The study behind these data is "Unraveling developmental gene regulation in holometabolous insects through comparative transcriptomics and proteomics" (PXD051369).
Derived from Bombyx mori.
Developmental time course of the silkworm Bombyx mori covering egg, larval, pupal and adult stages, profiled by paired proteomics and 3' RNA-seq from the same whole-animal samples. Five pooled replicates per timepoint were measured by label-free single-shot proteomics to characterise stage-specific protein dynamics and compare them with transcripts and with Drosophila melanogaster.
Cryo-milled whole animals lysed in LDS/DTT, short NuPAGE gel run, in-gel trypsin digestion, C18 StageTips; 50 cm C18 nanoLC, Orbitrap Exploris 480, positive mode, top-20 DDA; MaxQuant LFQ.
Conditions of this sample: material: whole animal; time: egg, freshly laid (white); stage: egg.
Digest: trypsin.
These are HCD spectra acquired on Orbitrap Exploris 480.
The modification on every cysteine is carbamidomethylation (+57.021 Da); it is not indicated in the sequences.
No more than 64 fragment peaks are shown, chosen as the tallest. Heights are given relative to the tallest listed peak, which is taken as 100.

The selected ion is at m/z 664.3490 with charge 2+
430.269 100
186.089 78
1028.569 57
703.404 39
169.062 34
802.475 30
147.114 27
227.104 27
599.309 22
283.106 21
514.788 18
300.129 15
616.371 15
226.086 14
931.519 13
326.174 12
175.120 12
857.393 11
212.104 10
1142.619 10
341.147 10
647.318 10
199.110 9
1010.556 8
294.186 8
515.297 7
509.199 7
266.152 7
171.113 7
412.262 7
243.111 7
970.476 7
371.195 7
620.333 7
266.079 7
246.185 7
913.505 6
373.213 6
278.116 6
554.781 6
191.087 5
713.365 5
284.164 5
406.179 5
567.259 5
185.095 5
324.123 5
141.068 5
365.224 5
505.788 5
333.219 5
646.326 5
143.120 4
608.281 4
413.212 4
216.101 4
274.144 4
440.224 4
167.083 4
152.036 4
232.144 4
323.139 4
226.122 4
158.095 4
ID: unassigned
Measured neutral mass: 1326.683 Da